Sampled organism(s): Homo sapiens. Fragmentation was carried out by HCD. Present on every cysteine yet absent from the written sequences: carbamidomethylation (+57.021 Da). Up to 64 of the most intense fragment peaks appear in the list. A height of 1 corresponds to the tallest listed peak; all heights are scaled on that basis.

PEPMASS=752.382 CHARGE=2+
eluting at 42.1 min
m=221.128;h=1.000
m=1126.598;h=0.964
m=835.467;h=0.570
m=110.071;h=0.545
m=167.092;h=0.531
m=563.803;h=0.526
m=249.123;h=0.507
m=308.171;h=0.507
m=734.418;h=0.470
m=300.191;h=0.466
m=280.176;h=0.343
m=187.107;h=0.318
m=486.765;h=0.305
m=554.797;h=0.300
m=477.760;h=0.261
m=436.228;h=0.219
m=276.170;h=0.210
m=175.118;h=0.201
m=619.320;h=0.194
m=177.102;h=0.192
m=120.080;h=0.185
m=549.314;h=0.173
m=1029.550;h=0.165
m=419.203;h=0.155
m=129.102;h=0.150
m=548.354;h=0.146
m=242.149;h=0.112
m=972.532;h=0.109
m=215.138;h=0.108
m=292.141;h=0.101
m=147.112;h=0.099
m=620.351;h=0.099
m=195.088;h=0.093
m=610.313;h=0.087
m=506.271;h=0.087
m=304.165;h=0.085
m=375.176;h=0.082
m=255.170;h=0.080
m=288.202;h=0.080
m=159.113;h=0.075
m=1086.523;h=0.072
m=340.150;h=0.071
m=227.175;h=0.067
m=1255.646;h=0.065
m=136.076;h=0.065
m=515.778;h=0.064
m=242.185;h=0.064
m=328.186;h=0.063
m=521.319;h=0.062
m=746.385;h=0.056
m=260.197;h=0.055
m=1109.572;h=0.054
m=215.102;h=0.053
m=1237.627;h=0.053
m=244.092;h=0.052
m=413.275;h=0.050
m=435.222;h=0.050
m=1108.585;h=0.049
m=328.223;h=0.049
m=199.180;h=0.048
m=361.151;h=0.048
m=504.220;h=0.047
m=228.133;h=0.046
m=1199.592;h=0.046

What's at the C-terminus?
Arginine, symbol R.

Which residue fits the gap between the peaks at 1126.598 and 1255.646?
It works out to 129.048, which fits glutamate (E) (residue mass 129.043).

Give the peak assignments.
{"175.118": "y1+ +R", "288.202": "y2+ +L", "548.354": "y4+ +FL", "734.418": "y6+ +GE", "835.467": "y7+ +T", "972.532": "y8+ +H", "486.765": "y8++", "1029.550": "y9+ +G", "1126.598": "y10+ +P", "563.803": "y10++", "1255.646": "y11+ +E", "249.123": "b2+ +TF", "477.760": "y8-H2O++", "506.271": "y9-H2O++", "1108.585": "y10-H2O+", "1109.572": "y10-NH3+", "554.797": "y10-H2O++", "1237.627": "y11-H2O+", "619.320": "y11-H2O++", "221.128": "a2+", "167.092": "int. GH-CO", "195.088": "int. GH", "199.180": "int. LL-CO", "227.175": "int. LL", "292.141": "int. PGH", "110.071": "imm(H)", "120.080": "imm(F)"}

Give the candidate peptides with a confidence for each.
  TFEPGHTGEFLLR (99%)

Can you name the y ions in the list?
y1, y2, y4, y6, y7, y8, y9, y10 and y11.

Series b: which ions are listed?
b2.